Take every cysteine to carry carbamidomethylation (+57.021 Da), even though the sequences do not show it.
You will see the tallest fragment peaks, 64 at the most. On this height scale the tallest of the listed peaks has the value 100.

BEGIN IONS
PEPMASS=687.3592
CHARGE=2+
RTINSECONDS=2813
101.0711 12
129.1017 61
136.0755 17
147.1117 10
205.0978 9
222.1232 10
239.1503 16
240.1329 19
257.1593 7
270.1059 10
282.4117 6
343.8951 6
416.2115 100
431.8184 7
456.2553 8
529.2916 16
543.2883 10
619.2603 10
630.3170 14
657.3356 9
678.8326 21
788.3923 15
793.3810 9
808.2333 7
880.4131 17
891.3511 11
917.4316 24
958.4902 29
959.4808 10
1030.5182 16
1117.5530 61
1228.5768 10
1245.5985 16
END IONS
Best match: KQSIEMQLPGDK
Certainty: very strong
Close rivals: n/a
Modifications: none
Calculated monoisotopic mass: 1372.7021 Da
Precursor mass error: +1.3 ppm
Share of listed intensity explained: 73%
Bonds covered: 8 of 11
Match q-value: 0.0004
Measured neutral mass: 1372.704 Da
Marked peaks: 416.2115 y(4)+, 1117.5530 y(10)+, 129.1017 y(1)-H2O+, 958.4902 b(8)+, 917.4316 y(8)+, 678.8326 precursor-NH3++, 240.1329 b(2)-NH3+, 239.1503 b(2)-H2O+, 1245.5985 y(11)+, 1030.5182 y(9)+, 529.2916 y(5)+, 788.3923 y(7)+, 101.0711 imm. Q, 147.1117 y(1)+, 1228.5768 y(11)-NH3+, 270.1059 int PGD, 257.1593 b(2)+
Probably mixed in: SGCVRDDTYQSYSSPSPR (3+), giving 456.2553 y(4)+, 543.2883 y(5)+, 630.3170 y(6)+, 793.3810 y(7)+, 880.4131 y(8)+, 891.3511 b(8)+

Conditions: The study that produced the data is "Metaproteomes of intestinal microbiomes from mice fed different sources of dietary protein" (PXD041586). Conditions of this sample: strain: C57BL/6J; material: feces; treatment: 20% casein protein diet. Cleaved with trypsin. Spectra from Q Exactive HF, fragmentation method HCD.